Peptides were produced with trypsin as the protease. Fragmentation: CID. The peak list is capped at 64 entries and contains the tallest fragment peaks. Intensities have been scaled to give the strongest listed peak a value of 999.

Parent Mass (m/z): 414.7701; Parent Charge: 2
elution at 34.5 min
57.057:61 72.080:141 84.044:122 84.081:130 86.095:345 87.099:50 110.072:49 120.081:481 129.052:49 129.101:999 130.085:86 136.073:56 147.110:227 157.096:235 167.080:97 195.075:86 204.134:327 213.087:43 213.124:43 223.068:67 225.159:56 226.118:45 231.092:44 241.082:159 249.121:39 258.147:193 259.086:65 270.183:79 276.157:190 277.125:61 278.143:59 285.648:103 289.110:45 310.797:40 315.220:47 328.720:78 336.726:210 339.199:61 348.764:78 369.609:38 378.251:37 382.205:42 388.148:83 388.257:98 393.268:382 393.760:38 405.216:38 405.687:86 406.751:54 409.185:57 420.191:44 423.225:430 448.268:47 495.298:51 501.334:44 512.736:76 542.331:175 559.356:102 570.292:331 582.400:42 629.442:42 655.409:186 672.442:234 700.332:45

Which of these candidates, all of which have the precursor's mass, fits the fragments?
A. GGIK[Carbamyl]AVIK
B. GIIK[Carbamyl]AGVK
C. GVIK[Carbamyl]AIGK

GVIK[Carbamyl]AIGK, option C. A count of matched b and y ions gives 1 for A, 1 for B and 8 for C.

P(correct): 0.90
Matched peaks: [(147.110, "y1+"), (204.134, "y2+"), (388.257, "y4+"), (559.356, "y5+"), (672.442, "y6+"), (336.726, "y6++"), (157.096, "b2+"), (270.183, "b3+"), (130.085, "y1-NH3+"), (542.331, "y5-NH3+"), (655.409, "y6-NH3+"), (495.298, "b5-NH3+"), (129.101, "a2+"), (72.080, "immonium V"), (84.081, "immonium K-NH3"), (86.095, "immonium L/I"), (87.099, "immonium L/I isotope")]